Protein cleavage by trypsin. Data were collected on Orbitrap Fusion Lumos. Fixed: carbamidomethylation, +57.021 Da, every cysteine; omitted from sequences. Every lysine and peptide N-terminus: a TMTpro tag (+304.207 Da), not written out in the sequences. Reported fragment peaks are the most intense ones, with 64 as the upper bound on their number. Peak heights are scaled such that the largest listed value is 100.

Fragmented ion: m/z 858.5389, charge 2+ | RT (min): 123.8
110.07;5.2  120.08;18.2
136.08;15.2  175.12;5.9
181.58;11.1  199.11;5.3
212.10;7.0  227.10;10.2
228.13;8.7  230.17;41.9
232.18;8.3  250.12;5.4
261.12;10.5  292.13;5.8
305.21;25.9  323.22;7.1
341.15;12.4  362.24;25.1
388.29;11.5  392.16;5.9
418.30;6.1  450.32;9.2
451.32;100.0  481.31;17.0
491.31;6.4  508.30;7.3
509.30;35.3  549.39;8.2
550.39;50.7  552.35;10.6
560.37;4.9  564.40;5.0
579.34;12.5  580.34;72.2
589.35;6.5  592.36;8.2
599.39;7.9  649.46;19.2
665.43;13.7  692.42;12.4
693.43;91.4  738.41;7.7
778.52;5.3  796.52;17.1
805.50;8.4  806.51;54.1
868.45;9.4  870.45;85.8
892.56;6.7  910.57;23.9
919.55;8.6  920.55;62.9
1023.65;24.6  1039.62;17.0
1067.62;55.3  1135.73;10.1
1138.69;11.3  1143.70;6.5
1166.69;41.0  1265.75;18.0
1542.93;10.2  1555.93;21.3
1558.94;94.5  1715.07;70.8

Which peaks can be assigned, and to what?
120.08 is F immonium; 228.13 is internal LN; 305.21 is intact tag; 362.24 is b1; 451.32 is y1; 481.31 is a2; 509.30 is b2; 550.39 is y2; 552.35 is a3; 580.34 is b3; 649.46 is y3; 665.43 is a4; 693.43 is b4; 778.52 is y4-H2O; 796.52 is y4; 806.51 is b5; 892.56 is a6; 910.57 is y5; 920.55 is b6; 1023.65 is y6; 1039.62 is a7; 1067.62 is b7; 1138.69 is a8; 1166.69 is b8; 1265.75 is b9

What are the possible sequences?
GFALLNFVVK
Confidence: firm

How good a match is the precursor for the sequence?
The mass error is +0.1 ppm, as the calculated m/z is 858.5388.

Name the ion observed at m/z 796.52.
At m/z 796.52 the ion is y4, which denotes the last 4 residues (FVVK), charge 1+.

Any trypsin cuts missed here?
Zero.

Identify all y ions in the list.
y1, y2, y3, y4, y5 and y6.